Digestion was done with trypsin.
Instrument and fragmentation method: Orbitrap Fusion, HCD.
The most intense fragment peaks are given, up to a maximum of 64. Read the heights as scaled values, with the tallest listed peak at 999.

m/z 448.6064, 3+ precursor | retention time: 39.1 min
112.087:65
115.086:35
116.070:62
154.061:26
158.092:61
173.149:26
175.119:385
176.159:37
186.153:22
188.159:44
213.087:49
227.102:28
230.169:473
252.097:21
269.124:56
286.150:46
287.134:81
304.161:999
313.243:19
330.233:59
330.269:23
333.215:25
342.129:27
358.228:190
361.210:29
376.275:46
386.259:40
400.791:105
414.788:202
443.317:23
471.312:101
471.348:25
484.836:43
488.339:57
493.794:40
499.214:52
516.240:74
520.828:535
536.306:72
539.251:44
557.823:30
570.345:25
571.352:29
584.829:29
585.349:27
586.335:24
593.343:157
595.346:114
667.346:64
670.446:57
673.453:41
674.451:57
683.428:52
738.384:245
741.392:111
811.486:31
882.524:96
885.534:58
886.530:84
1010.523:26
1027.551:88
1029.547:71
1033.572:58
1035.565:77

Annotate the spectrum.
175.119: y1+, 304.161: y2+, 516.240: y4+, 493.794: y6++, 358.228: b1+, 471.312: b2+, 414.788: b3++, 520.828: b5++, 585.349: b6++, 158.092: y1-NH3+, 286.150: y2-H2O+, 287.134: y2-NH3+, 499.214: y4-NH3+, 330.233: a1+, 443.317: a2+, 213.087: internal PD, 342.129: internal PDE, 471.348: internal LK(tmt), 570.345: internal K(tmt)PD, 683.428: internal LK(tmt)PD, 112.087: imm R-NH3, 230.169: whole tag

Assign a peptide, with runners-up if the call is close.
(tmt)-QLK(tmt)PDER - strong